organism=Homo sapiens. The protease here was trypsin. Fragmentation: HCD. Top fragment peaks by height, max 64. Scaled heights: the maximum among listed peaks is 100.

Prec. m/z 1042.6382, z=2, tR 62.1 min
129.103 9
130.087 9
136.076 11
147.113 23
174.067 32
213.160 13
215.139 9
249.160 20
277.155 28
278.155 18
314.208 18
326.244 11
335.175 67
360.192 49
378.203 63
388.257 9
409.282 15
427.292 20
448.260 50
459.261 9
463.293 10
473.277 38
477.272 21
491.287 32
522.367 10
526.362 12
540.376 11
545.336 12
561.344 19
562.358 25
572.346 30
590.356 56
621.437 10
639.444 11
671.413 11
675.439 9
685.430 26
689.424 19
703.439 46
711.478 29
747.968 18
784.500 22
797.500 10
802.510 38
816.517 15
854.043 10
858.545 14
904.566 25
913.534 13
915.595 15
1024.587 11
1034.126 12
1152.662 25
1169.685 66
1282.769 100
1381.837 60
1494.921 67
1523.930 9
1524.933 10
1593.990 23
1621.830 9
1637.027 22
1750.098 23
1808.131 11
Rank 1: LYTLVLVLQPQRVLLGMK
Estimated confidence: 99%
Theoretical neutral mass: 2083.2591 Da | Precursor error: +1.3 ppm | Backbone bonds with an ion: 13 of 17 | Protein: Oxidized purine nucleoside triphosphate hydrolase (NUDT1, P36639) | Protein positions: 6-23
Fragment matches:
y1-H2O	129.103
y1-NH3	130.087
imm(Y)	136.076
y1	147.113
internal LV	213.160
internal TL	215.139
a2	249.160
b2	277.155
y2	278.155
internal TLV	314.208
internal LVL	326.244
y3	335.175
b3-H2O	360.192
b3	378.203
internal TLVL	427.292
y4	448.260
a4	463.293
b4-H2O	473.277
internal YTLV	477.272
b4	491.287
y5	561.344
a5	562.358
b5-H2O	572.346
b5	590.356
b6-H2O	685.430
b6	703.439
y13(2+)	747.968
b7-H2O	784.500
y14(2+)	797.500
b7	802.510
y7	816.517
y15(2+)	854.043
y16(2+)	904.566
b8	915.595
precursor-NH3(2+)	1034.126
y10-NH3	1152.662
y10	1169.685
y11	1282.769
y12	1381.837
y13	1494.921
b13	1523.930
b13 isotope	1524.933
y14	1593.990
b14	1637.027
b15	1750.098
y16	1808.131